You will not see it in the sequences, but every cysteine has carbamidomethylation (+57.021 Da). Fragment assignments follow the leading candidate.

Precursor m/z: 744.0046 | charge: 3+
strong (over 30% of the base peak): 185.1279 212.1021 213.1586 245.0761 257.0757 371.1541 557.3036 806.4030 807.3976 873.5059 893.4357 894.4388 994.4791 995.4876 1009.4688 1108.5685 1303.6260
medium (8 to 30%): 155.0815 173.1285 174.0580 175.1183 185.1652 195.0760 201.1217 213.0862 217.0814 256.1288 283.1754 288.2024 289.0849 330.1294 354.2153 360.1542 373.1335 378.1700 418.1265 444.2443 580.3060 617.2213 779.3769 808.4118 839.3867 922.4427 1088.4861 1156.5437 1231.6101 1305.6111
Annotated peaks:
557.3036,y7
808.4118,y9
922.4427,y10
1009.4688,y11
1156.5437,y12
1303.6260,y13
807.3976,y17(2+)
174.0580,b1
289.0849,b2
418.1265,b3
617.2213,b5
201.1217,y2-NH3
212.1021,int GPG
373.1335,int DEQ
Peptide: (ac)-MDEQAGPGVFFSNNHPGAGGAK
Estimated probability: 0.90
Modified residues: acetylation on the N-terminus
Elemental formula: C96H140N28O32S
Error: +0.5 ppm
Intensity explained: 33%
Backbone bonds with an ion: 10 of 21
From protein: Striatin (Strn, O55106)
Position in protein: 1-22
Organism: Mus musculus
Observed mass: 2228.992 Da
Further peaks fit a co-eluting peptide: ETFLTSPEELYR [z=2] - y1 175.1183, y4 580.3060, y6 806.4030, y7 893.4357, y8 994.4791

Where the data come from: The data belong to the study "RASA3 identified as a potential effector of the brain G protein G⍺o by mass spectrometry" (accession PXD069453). Sample source (organism): Mus musculus. Sample details: material: whole brain lysate immunoprecipitate; treatment: control IgG IP; extract: gel plug in-gel tryptic digest. Proteolysis: trypsin. Mass spectrometer used: Q Exactive Plus.